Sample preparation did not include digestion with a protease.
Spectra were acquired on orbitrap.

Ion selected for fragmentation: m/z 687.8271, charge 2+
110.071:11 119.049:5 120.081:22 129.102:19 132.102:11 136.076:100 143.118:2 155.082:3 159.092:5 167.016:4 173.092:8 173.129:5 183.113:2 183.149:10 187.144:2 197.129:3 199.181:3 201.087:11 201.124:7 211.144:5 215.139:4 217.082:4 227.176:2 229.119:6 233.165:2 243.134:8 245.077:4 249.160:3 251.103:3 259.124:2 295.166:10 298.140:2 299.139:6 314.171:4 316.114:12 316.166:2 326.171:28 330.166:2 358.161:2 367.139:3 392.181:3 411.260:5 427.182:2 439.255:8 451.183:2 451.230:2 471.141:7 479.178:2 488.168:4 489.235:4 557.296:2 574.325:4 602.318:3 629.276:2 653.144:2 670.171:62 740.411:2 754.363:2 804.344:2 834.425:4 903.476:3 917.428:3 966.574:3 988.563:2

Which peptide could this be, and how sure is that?
AEDYPIDLYYL [0.99]

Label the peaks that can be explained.
- y_1+, 132.102
- imm(Y), 136.076
- a_2+, 173.092
- b_2+, 201.087
- y_2+, 295.166
- b_3+, 316.114
- internal-PID, 326.171
- internal-DLY, 392.181
- internal-PIDL, 439.255
- a_4+, 451.183
- b_4+, 479.178
- internal-DYPI, 489.235
- internal-PIDLY, 602.318
- b_7+, 804.344
- b_8+, 917.428

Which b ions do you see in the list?
b2, b3, b4, b7 and b8.